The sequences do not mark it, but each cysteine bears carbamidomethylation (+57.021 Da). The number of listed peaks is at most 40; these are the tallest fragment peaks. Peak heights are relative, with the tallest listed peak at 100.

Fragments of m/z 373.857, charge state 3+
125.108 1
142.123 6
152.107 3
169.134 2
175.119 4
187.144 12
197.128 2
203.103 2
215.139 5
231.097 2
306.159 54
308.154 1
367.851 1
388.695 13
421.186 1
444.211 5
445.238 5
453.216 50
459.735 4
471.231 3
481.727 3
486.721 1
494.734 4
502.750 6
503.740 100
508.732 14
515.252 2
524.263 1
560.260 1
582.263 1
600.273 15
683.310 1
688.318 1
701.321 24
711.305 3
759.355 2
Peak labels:
175.119,y1 +R
306.159,y2 +M
421.186,y3 +D
388.695,y6²⁺ +AQR
453.216,y7²⁺ +E
503.740,y8²⁺ +T
215.139,b2 +LT
560.260,y4-NH3
688.318,y5-NH3
759.355,y6-NH3
444.211,y7-H2O²⁺
494.734,y8-H2O²⁺
197.128,b2-H2O
187.144,a2
367.851,precursor-H2O³⁺
203.103,int. TE-CO
231.097,int. TE
471.231,int. AQRD
Proposed peptide: LTEAQRDMR
How sure: secure
Modifications: none
Calculated mass: 1118.5502 Da
Cleavages seen: 6 of 8
Precursor neutral mass: 1118.549 Da
Order not fixed by the main ion series: A4-R6

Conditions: Experimental condition: run type: standard. Fragmented by HCD. The peptides are synthetic standards.